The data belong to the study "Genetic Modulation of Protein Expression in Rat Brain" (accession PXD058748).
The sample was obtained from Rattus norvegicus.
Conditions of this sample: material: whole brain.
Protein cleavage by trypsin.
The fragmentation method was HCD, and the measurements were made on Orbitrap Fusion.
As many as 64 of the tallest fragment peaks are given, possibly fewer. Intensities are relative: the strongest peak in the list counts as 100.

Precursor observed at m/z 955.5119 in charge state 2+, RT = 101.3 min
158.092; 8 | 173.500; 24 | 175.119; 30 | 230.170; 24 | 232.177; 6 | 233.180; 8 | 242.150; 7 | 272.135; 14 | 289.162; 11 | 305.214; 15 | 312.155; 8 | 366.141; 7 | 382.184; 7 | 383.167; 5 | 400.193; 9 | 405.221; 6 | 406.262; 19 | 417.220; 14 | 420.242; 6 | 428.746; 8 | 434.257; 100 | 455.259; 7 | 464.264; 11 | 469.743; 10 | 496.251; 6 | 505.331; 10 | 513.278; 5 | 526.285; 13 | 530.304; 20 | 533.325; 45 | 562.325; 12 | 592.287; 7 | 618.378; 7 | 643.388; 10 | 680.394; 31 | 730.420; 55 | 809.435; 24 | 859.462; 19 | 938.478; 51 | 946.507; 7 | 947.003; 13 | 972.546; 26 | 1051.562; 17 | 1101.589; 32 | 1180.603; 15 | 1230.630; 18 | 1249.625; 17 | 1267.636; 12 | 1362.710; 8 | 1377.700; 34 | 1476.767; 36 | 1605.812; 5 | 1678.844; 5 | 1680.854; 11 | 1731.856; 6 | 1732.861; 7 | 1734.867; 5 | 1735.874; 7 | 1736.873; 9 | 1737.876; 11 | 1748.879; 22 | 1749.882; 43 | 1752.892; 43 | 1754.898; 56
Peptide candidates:
#1 (tmtpro)-EVFEEIESILQNR (secure)
Monoisotopic mass: 1909.0117 Da; Precursor error: -1.3 ppm; Matched intensity: 64%; Protein match: Secernin 3 (Scrn3, A0A0G2K189); Protein positions: 378-390; Taxon: Rattus norvegicus; Measured neutral mass: 1909.009 Da; Order not shown by the fragments: none
Peak labels:
m/z 158.092: y1-NH3
m/z 175.119: y1
m/z 242.150: LQ internal
m/z 272.135: y2-NH3
m/z 289.162: y2
m/z 305.214: tag ion
m/z 400.193: y3-NH3
m/z 406.262: a1
m/z 417.220: y3
m/z 434.257: b1
m/z 505.331: a2
m/z 513.278: y4-NH3
m/z 530.304: y4
m/z 533.325: b2
m/z 643.388: y5
m/z 680.394: b3
m/z 730.420: y6
m/z 809.435: b4
m/z 859.462: y7
m/z 938.478: b5
m/z 946.507: precursor-H2O²⁺
m/z 947.003: precursor-NH3²⁺
m/z 972.546: y8
m/z 1051.562: b6
m/z 1101.589: y9
m/z 1180.603: b7
m/z 1230.630: y10
m/z 1249.625: b8-H2O
m/z 1267.636: b8
m/z 1362.710: b9-H2O
m/z 1377.700: y11
m/z 1476.767: y12